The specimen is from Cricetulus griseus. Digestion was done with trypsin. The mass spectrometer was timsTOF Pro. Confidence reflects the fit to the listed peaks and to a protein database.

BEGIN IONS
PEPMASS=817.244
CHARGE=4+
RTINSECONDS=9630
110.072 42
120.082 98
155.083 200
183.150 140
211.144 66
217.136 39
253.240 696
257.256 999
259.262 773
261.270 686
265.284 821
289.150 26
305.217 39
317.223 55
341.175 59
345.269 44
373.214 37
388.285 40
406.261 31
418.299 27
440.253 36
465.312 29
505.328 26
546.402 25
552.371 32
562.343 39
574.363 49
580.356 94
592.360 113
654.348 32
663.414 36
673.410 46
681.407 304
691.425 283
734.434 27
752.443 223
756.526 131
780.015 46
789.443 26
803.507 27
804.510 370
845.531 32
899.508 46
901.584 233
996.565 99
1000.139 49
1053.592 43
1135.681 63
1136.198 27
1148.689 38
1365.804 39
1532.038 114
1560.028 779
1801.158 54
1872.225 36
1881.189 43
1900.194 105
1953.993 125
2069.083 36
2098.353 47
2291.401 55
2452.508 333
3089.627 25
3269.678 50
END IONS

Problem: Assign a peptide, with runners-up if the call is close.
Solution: (tmtpro)-TVSVLPILK(tmtpro)PGSVVVDGPFATEK(tmtpro)
Confidence: 99%
Other candidates: none

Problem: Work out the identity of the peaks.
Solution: 120.08 (immonium F) | 406.26 (b1) | 505.33 (b2) | 562.34 (y2-H2O) | 580.36 (y2) | 592.36 (b3) | 673.41 (b4-H2O) | 681.41 (y3) | 691.43 (b4) | 734.43 (y4-H2O) | 752.44 (y4) | 756.53 (int(PILK(tmtpro))) | 804.51 (b5) | 899.51 (y5) | 996.57 (y6) | 1000.14 (b14²⁺) | 1053.59 (y7) | 1135.68 (b17²⁺) | 1532.04 (a9) | 1560.03 (b9) | 1801.16 (b12) | 1900.19 (b13) | 2098.35 (b15)

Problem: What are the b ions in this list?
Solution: b1, b2, b3, b4, b5, b9, b12, b13, b14, b15 and b17.

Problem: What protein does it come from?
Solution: NHL repeat-containing protein 2 (Nhlrc2, A0A8C2QI68), residues 564 to 586 (not unique: other genes encoding it, 1).